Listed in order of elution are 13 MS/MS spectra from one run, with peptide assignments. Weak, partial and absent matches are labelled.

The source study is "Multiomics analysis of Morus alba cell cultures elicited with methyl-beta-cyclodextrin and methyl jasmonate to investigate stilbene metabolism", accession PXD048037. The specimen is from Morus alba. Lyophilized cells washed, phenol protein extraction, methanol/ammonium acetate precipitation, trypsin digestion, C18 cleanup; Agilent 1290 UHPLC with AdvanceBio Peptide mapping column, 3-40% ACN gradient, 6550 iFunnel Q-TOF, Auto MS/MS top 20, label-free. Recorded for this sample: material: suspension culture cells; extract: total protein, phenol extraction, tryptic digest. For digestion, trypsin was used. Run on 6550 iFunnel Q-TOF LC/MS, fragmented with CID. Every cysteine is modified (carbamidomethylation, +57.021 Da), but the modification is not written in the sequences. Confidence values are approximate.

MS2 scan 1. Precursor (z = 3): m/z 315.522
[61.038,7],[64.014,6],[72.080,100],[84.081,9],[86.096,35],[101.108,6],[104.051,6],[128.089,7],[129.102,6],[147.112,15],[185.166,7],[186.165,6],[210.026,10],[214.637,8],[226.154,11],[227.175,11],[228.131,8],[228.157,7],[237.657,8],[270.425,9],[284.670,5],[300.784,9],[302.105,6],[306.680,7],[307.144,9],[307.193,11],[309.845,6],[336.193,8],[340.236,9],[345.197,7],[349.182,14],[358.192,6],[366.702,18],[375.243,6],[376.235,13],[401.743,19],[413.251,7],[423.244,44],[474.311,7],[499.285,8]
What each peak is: y(1) +K at 147.112; y(3) +K[Carbamyl]R at 474.311; y(3)++ at 237.657; y(5)++ +EE at 366.702; y(6)++ +L at 423.244; y(1)-H2O at 129.102; y(5)-NH3++ at 358.192; a(2) at 185.166; prec-NH3+++ at 309.845; imm. V at 72.080; imm. K-NH3 at 84.081; imm. L/I at 86.096; imm. K at 101.108
Peptide call: VLEEK[Carbamyl]RK
Conf.: fairly confident, 85%
Modified residues: carbamylation on K5; Monoisotopic mass: 943.5451 Da; Order not fixed by the main ion series: K5-R6

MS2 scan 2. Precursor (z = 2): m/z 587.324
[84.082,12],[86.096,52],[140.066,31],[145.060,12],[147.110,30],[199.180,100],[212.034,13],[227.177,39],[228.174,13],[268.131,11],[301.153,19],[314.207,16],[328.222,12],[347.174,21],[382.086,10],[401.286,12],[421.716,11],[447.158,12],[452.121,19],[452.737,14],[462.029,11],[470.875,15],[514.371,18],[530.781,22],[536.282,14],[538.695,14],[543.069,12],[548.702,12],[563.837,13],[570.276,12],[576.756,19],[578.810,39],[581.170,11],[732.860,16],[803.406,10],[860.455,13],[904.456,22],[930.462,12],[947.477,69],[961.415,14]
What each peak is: none made
Peptide call: no peptide assigned

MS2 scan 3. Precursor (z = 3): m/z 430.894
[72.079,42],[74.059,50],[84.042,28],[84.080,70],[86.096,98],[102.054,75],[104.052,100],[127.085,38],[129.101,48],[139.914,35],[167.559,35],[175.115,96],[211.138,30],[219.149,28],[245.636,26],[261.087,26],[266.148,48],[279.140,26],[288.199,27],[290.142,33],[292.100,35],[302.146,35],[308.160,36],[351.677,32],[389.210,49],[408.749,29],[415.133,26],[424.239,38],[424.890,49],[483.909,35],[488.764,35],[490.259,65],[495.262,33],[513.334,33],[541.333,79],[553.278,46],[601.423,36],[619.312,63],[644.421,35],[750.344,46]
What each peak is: y(2) +DR at 290.142; y(3) +V at 389.210; y(4) +T at 490.259; y(4)++ at 245.636; y(5) +E at 619.312; y(6) +M at 750.344; b(5) at 541.333; a(5) at 513.334; prec-H2O+++ at 424.890; imm. V at 72.079; imm. T at 74.059; imm. K-NH3 at 84.080; imm. E at 102.054; imm. M at 104.052
Peptide call: KVAE[Methyl]VMETVDR
Conf.: fairly confident, 85%
Modified residues: methylation on E4; Monoisotopic mass: 1289.6649 Da; Order not fixed by the main ion series: K1-V5, D10-R11

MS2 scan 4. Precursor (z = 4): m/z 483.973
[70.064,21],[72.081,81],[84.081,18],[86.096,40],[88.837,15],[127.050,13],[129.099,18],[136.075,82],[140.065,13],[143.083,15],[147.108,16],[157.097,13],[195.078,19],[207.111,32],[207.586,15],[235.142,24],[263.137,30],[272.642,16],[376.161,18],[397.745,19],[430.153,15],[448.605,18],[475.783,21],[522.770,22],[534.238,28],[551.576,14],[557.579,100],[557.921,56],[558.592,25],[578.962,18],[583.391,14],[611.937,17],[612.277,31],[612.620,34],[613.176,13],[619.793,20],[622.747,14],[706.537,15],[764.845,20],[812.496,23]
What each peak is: none made
Peptide call: unassigned

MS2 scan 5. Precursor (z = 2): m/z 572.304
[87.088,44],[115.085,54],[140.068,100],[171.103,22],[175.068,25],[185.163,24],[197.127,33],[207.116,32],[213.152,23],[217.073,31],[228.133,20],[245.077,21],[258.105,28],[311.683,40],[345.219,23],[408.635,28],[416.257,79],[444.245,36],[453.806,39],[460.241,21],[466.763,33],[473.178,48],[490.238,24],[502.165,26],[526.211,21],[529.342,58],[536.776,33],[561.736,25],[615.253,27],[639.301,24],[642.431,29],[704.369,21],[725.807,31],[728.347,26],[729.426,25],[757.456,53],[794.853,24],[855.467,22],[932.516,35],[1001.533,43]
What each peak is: none made
Peptide call: unassigned

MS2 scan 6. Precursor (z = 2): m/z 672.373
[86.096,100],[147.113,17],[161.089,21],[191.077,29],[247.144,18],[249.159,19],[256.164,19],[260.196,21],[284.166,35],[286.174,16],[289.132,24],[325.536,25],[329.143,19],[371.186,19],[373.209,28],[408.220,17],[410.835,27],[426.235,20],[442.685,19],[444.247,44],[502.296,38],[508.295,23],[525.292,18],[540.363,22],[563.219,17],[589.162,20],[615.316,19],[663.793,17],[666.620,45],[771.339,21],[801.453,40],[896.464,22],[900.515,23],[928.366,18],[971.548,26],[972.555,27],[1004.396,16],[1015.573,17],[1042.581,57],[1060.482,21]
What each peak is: y(1) +K at 147.113; y(2) +I at 260.196; y(4) +NQ at 502.296; y(7) +EGI at 801.453; y(8) +V at 900.515; y(9) +A at 971.548; y(10) +A at 1042.581; b(4) at 373.209; b(5) +A at 444.247; b(3)-H2O at 284.166; b(5)-H2O at 426.235; a(2) at 161.089; internal-IAA at 256.164; internal-TIA at 286.174; imm. L/I at 86.096; y(9) 13C at 972.555
Peptide call: STIAAVEGINQIK
Conf.: fairly confident, 90%
Modified residues: none; Monoisotopic mass: 1342.7456 Da; Termini: one end was not made by the enzyme; Order not fixed by the main ion series: S1-I3, E7-I9, N10-Q11

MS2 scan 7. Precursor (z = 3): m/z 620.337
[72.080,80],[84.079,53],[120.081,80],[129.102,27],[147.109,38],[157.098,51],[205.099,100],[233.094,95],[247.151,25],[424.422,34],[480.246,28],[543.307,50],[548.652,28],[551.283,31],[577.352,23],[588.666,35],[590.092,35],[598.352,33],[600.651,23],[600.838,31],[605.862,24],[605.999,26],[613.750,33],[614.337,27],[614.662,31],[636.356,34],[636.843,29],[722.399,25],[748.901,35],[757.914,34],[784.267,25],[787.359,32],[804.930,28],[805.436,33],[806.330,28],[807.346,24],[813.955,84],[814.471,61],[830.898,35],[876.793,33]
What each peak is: none made
Peptide call: unknown

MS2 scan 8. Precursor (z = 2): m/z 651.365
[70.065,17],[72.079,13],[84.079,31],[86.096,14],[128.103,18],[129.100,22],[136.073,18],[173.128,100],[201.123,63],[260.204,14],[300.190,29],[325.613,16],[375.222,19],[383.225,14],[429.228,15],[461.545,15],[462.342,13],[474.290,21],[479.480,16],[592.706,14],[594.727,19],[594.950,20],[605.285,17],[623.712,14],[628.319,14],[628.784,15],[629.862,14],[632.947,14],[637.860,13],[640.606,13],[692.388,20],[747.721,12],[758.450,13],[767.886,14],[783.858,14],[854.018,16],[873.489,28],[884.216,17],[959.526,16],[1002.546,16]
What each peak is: y(3) +DLK at 375.222; y(4) +V at 474.290; y(7) +DLK[Carbamyl] at 873.489; y(8) +E at 1002.546; b(2) +SI at 201.123; b(3) +V at 300.190; b(4) +E at 429.228; a(2) at 173.128; imm. V at 72.079; imm. K-NH3 at 84.079; imm. L/I at 86.096
Peptide call: SIVEDLK[Carbamyl]VDLK
Conf.: fairly confident, 90%
Modified residues: carbamylation on K7; Monoisotopic mass: 1300.7238 Da; Order not fixed by the main ion series: S1-I2, D5-K7, D9-K11

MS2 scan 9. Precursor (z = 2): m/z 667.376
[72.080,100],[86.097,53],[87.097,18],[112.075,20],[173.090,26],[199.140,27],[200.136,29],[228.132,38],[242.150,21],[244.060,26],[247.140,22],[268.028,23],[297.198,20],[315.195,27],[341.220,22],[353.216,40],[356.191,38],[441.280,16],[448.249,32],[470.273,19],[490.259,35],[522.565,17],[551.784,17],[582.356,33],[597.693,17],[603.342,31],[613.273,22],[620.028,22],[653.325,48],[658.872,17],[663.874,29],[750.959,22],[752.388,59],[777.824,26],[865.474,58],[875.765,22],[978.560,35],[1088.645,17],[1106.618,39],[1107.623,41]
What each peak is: none made
Peptide call: no peptide assigned

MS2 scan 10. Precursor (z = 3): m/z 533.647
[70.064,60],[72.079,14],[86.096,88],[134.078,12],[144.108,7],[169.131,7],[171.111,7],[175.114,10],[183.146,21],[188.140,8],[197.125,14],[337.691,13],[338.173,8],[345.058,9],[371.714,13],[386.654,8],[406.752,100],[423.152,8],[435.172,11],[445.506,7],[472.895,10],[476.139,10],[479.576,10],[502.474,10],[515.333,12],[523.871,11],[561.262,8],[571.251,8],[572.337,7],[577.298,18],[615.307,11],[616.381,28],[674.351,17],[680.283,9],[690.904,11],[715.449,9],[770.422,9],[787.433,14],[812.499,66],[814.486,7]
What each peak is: y(4) at 515.333; y(5) +T at 616.381; y(6) +V at 715.449; y(7) +P at 812.499; y(7)++ at 406.752; b(4) at 577.298; b(5) +P at 674.351; b(6) +I at 787.433; imm. P at 70.064; imm. V at 72.079; imm. L/I at 86.096
Peptide call: [Carbamyl]-LYKEPIPVTQLVR
Conf.: tentative, 55%
Alternative assignments: LYK[Carbamyl]EPIPVTQLVR (doubtful, 20%)

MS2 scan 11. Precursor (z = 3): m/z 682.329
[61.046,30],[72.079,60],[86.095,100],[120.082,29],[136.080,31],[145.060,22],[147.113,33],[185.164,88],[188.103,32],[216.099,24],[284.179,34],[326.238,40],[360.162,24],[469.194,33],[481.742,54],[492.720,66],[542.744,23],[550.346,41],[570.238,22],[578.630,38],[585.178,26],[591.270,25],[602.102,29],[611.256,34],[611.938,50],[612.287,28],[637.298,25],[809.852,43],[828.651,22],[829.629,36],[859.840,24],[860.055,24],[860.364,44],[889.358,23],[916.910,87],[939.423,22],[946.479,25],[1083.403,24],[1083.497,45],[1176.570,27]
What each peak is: none made
Peptide call: none found

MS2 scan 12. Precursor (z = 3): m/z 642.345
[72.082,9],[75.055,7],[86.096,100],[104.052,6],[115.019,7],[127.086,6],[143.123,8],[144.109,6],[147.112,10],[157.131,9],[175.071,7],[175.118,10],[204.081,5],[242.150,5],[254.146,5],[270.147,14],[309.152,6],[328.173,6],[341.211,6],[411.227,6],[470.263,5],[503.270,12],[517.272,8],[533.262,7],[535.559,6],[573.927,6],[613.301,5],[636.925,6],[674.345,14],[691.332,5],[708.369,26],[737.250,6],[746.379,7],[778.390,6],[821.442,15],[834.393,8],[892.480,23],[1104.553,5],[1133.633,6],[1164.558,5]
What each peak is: y(1) +K at 147.112; y(4)++ +NFV at 254.146; y(6) +NS at 708.369; y(7) +L at 821.442; y(7)++ at 411.227; y(8) +A at 892.480; y(11) +AGI at 1133.633; b(2) +SS at 175.071; b(10)++ at 517.272; b(11) +A at 1104.553; y(6)-NH3 at 691.332; b(3)-H2O at 270.147; internal-AGI at 242.150; imm. V at 72.082; imm. L/I at 86.096
Peptide call: SSIFDAK[Carbamyl]AGIALNSNFVK
Conf.: tentative, 40%

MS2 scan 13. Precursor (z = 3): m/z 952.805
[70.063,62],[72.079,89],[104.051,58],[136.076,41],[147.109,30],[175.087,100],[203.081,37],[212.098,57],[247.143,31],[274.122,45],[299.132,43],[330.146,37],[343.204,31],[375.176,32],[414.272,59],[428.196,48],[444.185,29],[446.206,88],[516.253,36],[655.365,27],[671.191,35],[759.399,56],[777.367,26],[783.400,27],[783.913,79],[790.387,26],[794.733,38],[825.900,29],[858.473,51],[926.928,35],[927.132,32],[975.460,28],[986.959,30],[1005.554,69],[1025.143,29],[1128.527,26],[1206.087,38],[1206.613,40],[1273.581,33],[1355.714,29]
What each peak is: y(4) at 414.272; y(7) +VDM at 759.399; y(8) +V at 858.473; y(9) +F at 1005.554; y(14)++ at 783.400; b(5)-H2O at 444.185; b(12)-H2O at 1273.581; internal-PNS at 299.132; imm. P at 70.063; imm. V at 72.079; imm. M at 104.051; imm. Y at 136.076
Peptide call: AM[Oxidation]AATPADVK[Carbamyl]EFPNSYVFVVDMPGLK
Conf.: tentative, 40%